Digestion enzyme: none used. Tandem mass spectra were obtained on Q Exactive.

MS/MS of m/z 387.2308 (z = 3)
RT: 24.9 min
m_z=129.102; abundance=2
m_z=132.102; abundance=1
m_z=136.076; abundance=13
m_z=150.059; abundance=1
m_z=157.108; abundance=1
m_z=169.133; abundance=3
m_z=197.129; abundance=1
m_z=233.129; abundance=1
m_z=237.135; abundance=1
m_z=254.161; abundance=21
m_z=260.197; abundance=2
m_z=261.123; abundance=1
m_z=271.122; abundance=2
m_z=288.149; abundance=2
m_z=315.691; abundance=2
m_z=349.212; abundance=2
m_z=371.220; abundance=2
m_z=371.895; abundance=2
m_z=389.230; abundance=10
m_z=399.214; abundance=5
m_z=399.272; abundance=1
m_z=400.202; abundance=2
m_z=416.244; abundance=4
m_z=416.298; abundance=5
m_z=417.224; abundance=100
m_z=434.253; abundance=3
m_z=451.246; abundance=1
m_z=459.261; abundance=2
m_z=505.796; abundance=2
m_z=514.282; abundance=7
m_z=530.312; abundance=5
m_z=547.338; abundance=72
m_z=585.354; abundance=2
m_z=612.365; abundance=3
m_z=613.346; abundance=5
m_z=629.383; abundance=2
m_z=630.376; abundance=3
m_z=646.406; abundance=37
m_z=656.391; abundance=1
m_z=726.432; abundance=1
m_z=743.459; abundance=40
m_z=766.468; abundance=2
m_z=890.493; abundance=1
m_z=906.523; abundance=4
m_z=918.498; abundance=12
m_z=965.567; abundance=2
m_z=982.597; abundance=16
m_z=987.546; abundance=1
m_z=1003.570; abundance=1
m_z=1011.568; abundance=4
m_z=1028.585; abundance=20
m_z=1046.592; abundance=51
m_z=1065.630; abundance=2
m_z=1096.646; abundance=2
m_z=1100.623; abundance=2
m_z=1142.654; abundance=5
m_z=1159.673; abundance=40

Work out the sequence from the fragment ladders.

The 3+ precursor ion, m/z 387.2308, has neutral mass 1158.671 Da.

y series, reading in from the C-terminus, initial value water plus a proton (19.018):
y1 132.102: +113.084 = L/I
y2 260.197: +128.095 = K
y3 416.298: +156.101 = R
y4 547.338: +131.040 = M
y5 646.406: +99.068 = V
y6 743.459: +97.053 = P
y7 906.523: +163.064 = Y
y8 1003.570: +97.047 = P
Final y -> MH+: 156.11 = R

b series from the N-terminal end, starting value H+ (1.007):
b2 254.161: +253.154 = a gap that could be P + R
b3 417.224: +163.063 = Y
b4 514.282: +97.058 = P
b5 613.346: +99.064 = V
b(n) 1028.585: +415.239 = an open gap
End of the b ladder to MH+ - H2O: 113.08 = L/I

Assigned peptide RPYPVMRKI, theoretical mass 1158.670 Da. These steps cannot tell L from I.

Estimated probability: 99%
Peak labels:
y1 132.10
immonium Y 136.08
internal-PV-CO 169.13
internal-PV 197.13
internal-PY-CO 233.13
b2-NH3 237.14
b2 254.16
y2 260.20
internal-PY 261.12
internal-MR 288.15
a3 389.23
b3-H2O 399.21
y3-NH3 399.27
b3-NH3 400.20
internal-MRK 416.24
y3 416.30
b3 417.22
b4 514.28
y4-NH3 530.31
y4 547.34
a5 585.35
internal-PVMRK 612.37
b5 613.35
y5-NH3 629.38
y5 646.41
y6-NH3 726.43
y6 743.46
y7 906.52
y8 1003.57
b8 1028.59
precursor 1159.67